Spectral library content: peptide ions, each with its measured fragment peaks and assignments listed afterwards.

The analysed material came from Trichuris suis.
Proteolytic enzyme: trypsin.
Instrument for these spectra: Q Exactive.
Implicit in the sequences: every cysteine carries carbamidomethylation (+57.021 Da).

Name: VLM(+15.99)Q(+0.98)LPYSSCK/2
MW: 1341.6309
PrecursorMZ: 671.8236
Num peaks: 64
110.072 198
120.048 31
129.102 63 y1-18
130.086 44 y1-17
133.043 43 C(cam) immonium
136.076 20 Y immonium
147.113 70 y1
180.102 93
185.165 292 a2
197.128 30
209.140 66
213.087 28
213.160 164 b2
227.104 24
233.129 35
237.135 43
248.071 25 int. SC
249.091 44 int. M(+15.99)Q(+0.98)-28
251.150 21
252.135 20
259.074 61
261.126 121 int. LM(+15.99)
276.101 71
277.084 181 int. M(+15.99)Q(+0.98)
296.197 25 b3-64
307.144 127 y2
326.171 37
330.146 20 int. PYS-18
348.156 52 int. PYS
360.193 102 b3
371.166 32 y6(2+)
372.159 37
373.208 60
389.185 35
390.168 219 int. LM(+15.99)Q(+0.98)
394.175 127 y3
405.225 24
417.177 37
418.166 31
435.186 20 int. PYSS
439.254 22
463.196 25 y4-18
475.254 19
481.207 247 y4
489.238 88 b4
502.274 28
503.256 26 int. LM(+15.99)Q(+0.98)L
518.310 21
533.747 20
577.207 31
590.286 22
595.217 24 int. PYSSC
613.228 37
639.825 27 precursor-64(2+)
644.271 77 y5
723.312 65 y6-18
741.323 999 y6
854.407 170 y7
965.443 59 y8-18
982.461 22
983.450 118 y8
1039.454 22
1066.489 96 y9-64
1130.490 60 y9
Reliability: 0.99

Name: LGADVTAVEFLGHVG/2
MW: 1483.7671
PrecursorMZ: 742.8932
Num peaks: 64
110.072 496 H immonium
120.081 584 F immonium
129.102 439
130.066 125
130.086 153
136.076 346
143.118 155 a2
147.113 230
157.134 303
159.092 298
171.113 452 b2
175.119 203
183.113 95
185.129 196
187.144 999
189.087 128
195.088 128
197.129 100
199.108 116
201.123 135
204.135 147
215.139 351
217.082 255
230.077 142
242.150 171 b3
244.093 223 int. GAD
267.116 104
307.144 122
312.166 189 y3
315.166 145
319.161 347
343.160 124 int. GADV
357.176 364 b4
369.188 182 y4
385.208 99
427.232 96
428.253 136
432.246 105
482.272 94 y5
575.330 140
579.313 135
584.281 97
629.340 114 y6
683.354 124
690.356 154
693.350 96
703.374 112
754.380 101
818.400 129
833.454 143
837.427 114
838.422 115
855.425 123
905.425 154
906.460 124
928.489 97 y9
946.547 140
951.470 114
952.473 205
954.503 122
1029.540 214 y10
1054.534 98
1270.611 98
1299.599 113
Reliability: 0.99